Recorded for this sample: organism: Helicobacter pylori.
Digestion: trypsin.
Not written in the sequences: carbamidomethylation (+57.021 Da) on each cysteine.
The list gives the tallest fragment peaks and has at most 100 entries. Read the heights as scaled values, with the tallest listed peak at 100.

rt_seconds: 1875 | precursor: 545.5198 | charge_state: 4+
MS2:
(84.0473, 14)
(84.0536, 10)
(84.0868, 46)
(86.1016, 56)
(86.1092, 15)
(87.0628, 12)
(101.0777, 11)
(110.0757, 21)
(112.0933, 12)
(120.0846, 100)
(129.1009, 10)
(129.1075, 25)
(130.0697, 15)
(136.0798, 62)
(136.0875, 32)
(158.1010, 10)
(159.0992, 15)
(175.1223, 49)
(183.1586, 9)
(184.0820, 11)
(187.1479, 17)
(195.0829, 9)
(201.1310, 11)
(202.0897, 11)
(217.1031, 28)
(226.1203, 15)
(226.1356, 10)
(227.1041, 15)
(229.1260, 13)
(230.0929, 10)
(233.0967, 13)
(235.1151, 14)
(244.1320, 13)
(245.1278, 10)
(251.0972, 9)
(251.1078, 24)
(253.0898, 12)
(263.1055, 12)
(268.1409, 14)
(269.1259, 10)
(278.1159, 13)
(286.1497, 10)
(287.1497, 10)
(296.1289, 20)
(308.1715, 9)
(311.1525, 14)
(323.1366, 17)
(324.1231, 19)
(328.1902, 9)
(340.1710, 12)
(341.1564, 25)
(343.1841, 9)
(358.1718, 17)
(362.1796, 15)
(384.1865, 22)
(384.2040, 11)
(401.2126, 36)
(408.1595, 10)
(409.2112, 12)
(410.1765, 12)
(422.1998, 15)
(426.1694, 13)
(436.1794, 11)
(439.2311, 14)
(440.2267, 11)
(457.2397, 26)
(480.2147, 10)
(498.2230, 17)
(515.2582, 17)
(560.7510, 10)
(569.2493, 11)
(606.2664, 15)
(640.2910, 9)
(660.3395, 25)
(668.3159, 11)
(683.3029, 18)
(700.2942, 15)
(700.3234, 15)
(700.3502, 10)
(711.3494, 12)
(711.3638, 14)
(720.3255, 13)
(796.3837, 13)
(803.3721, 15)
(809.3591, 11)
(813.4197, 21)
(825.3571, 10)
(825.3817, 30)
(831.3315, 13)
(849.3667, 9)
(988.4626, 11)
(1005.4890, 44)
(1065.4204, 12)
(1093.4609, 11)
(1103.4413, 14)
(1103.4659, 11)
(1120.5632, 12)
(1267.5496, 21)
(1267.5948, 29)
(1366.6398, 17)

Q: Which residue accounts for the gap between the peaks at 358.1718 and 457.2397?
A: The residue matching the gap of 99.0679 is valine (V), residue mass 99.0684.

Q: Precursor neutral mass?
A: From (m/z − 1.00728) × 4 we get 2178.050 Da.

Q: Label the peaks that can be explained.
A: 84.0473 is imm. E-H2O | 175.1223 is y1 | 202.0897 is a2 | 229.1260 is b4++ | 286.1497 is y2-H2O | 340.1710 is b3-H2O | 341.1564 is b3-NH3 | 358.1718 is b3 | 384.1865 is y3-NH3 | 401.2126 is y3 | 426.1694 is internal FDY | 439.2311 is b4-H2O | 440.2267 is b4-NH3 | 457.2397 is b4 | 498.2230 is y4-NH3 | 515.2582 is y4 | 560.7510 is y9++ | 569.2493 is b5-NH3 | 660.3395 is b11-H2O++ | 683.3029 is b6-NH3 | 700.3234 is b6 | 711.3494 is y6-NH3 | 796.3837 is b7-NH3 | 813.4197 is b7 | 825.3817 is y7-NH3 | 988.4626 is y8-NH3 | 1005.4890 is y8 | 1103.4659 is y9-NH3 | 1267.5948 is y10 | 1366.6398 is y11

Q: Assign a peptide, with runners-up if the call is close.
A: NDKVENIVFDYNGRNPER
Match confidence: confident, 99%
Other contenders: nothing close